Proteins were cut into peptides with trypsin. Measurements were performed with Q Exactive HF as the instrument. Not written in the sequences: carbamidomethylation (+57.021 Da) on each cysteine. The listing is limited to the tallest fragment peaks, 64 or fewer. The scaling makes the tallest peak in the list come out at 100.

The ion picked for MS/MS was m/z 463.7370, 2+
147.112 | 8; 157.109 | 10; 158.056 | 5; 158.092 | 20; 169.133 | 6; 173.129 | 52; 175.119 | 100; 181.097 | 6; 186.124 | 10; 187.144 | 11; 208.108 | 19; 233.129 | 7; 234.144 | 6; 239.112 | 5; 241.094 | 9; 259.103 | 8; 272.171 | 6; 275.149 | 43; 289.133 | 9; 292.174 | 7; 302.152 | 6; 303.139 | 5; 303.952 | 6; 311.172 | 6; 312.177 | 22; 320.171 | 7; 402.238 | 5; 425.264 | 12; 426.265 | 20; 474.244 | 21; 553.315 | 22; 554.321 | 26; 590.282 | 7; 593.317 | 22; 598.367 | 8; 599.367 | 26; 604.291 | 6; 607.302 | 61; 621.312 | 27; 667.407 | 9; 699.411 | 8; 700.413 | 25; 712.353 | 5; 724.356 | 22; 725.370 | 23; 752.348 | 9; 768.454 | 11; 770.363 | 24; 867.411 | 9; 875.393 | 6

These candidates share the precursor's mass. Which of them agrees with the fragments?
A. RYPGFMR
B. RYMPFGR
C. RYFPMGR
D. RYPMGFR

A.

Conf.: 99%
Identified fragments: 157.109: y1-H2O | 158.092: y1-NH3 | 175.119: y1 | 289.133: y2-NH3 | 292.174: a2 | 302.152: b5-H2O++ | 320.171: b2 | 474.244: b4 | 593.317: a5 | 604.291: b5-NH3 | 607.302: y5 | 621.312: b5 | 724.356: a6 | 752.348: b6 | 770.363: y6